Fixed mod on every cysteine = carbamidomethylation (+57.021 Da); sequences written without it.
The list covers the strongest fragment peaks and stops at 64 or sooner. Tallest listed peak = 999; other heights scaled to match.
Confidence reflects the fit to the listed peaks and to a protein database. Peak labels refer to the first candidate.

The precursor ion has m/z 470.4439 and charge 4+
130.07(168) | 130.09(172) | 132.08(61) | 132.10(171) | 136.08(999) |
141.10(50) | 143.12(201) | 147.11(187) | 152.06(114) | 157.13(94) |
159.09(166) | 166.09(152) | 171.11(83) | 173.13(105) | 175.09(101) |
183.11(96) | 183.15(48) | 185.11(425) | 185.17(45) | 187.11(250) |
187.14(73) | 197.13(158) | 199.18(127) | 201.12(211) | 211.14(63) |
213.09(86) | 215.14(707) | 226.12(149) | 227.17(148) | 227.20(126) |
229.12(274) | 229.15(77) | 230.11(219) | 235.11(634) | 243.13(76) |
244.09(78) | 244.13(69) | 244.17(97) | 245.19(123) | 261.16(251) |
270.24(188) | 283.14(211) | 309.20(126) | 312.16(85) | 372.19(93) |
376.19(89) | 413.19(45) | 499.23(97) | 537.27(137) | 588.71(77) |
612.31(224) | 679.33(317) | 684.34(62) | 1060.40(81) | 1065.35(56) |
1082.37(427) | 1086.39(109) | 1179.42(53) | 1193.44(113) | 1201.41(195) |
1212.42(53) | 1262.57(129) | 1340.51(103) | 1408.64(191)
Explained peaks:
  130.09 y1-NH3
  136.08 imm. Y
  147.11 y1
  201.12 a2
  229.12 b2
  244.13 y2-NH3
  261.16 y2
  372.19 y3-H2O
  376.19 b3
  537.27 y4
  588.71 y9-NH3 2+
  1065.35 b8-NH3
  1082.37 b8
  1179.42 b9
  1193.44 y9
  1340.51 y10
Call: IDFYFDENPYFENK with a calcium ion in place of two protons (+37.947 Da) (unlocalised)
Assignment confidence: high
Neutral mass: 1877.746 Da

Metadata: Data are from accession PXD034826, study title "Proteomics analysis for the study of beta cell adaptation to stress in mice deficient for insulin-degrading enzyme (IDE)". The analysed material came from Mus musculus. Experimental condition: strain: NOD; material: pancreatic islets. Enzymatic digestion was performed using trypsin. Measurements were performed with timsTOF as the instrument. Note that fragments of known charge are reported as if singly charged.